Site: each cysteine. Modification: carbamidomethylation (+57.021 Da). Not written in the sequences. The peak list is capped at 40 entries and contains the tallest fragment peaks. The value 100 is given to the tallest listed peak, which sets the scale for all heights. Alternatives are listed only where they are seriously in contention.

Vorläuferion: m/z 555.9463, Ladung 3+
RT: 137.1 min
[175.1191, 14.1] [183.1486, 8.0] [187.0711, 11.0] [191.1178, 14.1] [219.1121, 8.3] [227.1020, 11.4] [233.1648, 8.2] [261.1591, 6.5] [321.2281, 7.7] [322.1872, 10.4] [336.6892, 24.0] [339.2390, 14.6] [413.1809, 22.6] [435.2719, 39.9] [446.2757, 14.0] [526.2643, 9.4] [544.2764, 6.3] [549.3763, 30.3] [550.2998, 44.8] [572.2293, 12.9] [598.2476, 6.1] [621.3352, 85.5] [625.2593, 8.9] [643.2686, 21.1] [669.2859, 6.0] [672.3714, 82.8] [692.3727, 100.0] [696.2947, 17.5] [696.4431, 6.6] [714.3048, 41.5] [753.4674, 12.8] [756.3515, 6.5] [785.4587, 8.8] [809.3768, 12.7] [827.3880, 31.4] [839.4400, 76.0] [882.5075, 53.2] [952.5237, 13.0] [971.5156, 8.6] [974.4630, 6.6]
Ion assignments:
y1	175.1191
y2	322.1872
y3	435.2719
y4	550.2998
y5	621.3352
y6	692.3727
y7	839.4400
y8	952.5237
b7	572.2293
b8	643.2686
b9	714.3048
b10	827.3880
b11	974.4630
b8-H2O	625.2593
b9-H2O	696.2947
b10-H2O	809.3768
int(GE)	187.0711
int(FA-CO)	191.1178
int(FA)	219.1121
int(LF-CO)	233.1648
int(LF)	261.1591
Likeliest peptide: AGAGGEEAALFAADLFR [99%]
Formula: C74H112N20O24
Calculated monoisotopic mass: 1664.8158 Da
Bond coverage: 10 of 16
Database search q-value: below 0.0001
Protein match: Peptide chain release factor 1 (prfA, O67032)
Position in protein: 120-136
Neutral mass: 1664.817 Da
Order not fixed by the main ion series: A1-E7
Likely interfering peptide: KPIPLFGEIPEWLK [z=3] - b3 339.2390, y3 446.2757, b5 549.3763, y5 672.3714, b6 696.4431, b7 753.4674, y6 785.4587, b8 882.5075, y8 971.5156

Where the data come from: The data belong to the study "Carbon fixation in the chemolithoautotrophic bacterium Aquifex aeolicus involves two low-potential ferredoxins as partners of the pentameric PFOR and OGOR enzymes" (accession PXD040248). The sample derives from Aquifex aeolicus. Conditions of this sample: strain: VF5; material: cells; medium: SME mineral medium with thiosulfate under H2/CO2; time: late exponential phase; extract: total protein extract (5% SDS), S-Trap digestion. Enzyme: trypsin. Spectra were acquired by HCD fragmentation; the instrument was Q Exactive.